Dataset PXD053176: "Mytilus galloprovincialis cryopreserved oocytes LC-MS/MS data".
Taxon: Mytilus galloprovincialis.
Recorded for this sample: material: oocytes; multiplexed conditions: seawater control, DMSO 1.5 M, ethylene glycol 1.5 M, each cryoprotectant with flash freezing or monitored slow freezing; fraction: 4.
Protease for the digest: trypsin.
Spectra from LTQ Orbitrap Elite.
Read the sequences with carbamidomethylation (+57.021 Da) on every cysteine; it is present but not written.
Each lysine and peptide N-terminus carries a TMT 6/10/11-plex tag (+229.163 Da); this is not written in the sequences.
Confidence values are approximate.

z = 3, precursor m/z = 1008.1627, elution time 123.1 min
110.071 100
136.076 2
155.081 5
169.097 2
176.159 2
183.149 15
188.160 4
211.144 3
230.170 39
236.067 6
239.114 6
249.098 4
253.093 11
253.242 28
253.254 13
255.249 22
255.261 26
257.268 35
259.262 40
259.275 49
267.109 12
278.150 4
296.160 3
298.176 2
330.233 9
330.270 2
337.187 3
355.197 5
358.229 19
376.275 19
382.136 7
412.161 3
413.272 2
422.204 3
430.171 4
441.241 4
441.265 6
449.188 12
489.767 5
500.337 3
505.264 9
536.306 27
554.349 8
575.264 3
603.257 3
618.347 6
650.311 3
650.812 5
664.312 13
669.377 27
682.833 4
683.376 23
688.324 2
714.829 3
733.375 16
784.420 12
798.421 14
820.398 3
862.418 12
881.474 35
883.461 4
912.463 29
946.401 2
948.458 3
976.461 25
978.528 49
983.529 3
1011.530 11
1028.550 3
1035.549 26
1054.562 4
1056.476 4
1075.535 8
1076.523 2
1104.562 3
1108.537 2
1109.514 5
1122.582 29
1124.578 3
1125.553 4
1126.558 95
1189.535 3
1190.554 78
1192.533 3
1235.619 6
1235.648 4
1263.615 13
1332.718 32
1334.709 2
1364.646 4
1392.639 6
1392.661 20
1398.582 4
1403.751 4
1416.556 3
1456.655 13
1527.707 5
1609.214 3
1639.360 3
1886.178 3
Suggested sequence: QM(+15.99)LDENVDHEYAPISGPPTFCK (near certain)
Formula: C127[13C]8H206N30[15N]2O42S2
Cleavages seen: 20 of 21
Source protein: Aspartate aminotransferase (MGAL_10B071831, A0A8B6G9A0)
Taxon: Mytilus galloprovincialis
Residues the ladder does not order: P13-I14
Assignments: H immonium at 110.071, Y immonium at 136.076, internal GP at 155.081, internal AP at 169.097, internal PI-CO at 183.149, internal PI at 211.144, intact tag at 230.170, internal HE-CO at 239.114, internal HE-H2O at 249.098, internal DH at 253.093, internal HE at 267.109, internal PPT-H2O at 278.150, internal PPT at 296.160, internal PIS at 298.176, a1 at 330.233, internal PISG at 355.197, b1 at 358.229, y1 at 376.275, internal DHE at 382.136, internal HEY-H2O at 412.161, internal HEY at 430.171, y5^2 at 441.241, b2-CH4SO at 441.265, y6^2 at 489.767, b2 at 505.264, y2 at 536.306, b3-CH4SO at 554.349, internal PPTFC at 603.257, b3 at 618.347, b9^2 at 664.312, b4-CH4SO at 669.377, y3 at 683.376, b4 at 733.375, y4 at 784.420, b5-CH4SO at 798.421, b5 at 862.418, y5 at 881.474, b6-CH4SO at 912.463, b6 at 976.461, y6 at 978.528, b7-CH4SO at 1011.530, y7 at 1035.549, b7 at 1075.535, y8-H2O at 1104.562, y8 at 1122.582, b8-CH4SO at 1126.558, b8 at 1190.554, b9-CH4SO at 1263.615, y10 at 1332.718, b10-CH4SO at 1392.661, y11 at 1403.751, b10 at 1456.655